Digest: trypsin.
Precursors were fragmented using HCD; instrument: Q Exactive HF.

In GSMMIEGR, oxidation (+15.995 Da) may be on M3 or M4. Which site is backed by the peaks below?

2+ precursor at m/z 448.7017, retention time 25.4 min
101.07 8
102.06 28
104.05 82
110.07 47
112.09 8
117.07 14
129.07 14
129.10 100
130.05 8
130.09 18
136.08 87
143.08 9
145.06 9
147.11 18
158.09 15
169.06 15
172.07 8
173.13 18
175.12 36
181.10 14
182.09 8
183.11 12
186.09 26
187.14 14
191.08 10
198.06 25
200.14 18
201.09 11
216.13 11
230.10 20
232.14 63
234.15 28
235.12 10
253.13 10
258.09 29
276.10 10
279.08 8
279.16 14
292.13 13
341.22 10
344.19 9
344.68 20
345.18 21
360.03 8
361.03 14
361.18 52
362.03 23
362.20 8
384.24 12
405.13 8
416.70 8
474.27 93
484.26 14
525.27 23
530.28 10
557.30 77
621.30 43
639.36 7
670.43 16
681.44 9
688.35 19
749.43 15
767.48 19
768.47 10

M4 is the modified position, so the peptide reads GSMM[+15.9949]IEGR. There is a fit between b_3 at 276.10 and y_5 at 621.30 and M4, and none between b_3 at 276.10 and y_5 at 621.30 and M3.

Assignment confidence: 99%
Peak labels: imm E at 102.06; imm M at 104.05; imm R-NH3 at 112.09; a_2 at 117.07; b_2 at 145.06; y_1-NH3 at 158.09; y_1 at 175.12; y_2 at 232.14; b_3-H2O at 258.09; b_3 at 276.10; y_3 at 361.18; b_4-H2O at 405.13; prec-CH4SO++ at 416.70; y_4 at 474.27; y_5-CH4SO at 557.30; y_5 at 621.30; y_6-CH4SO at 688.35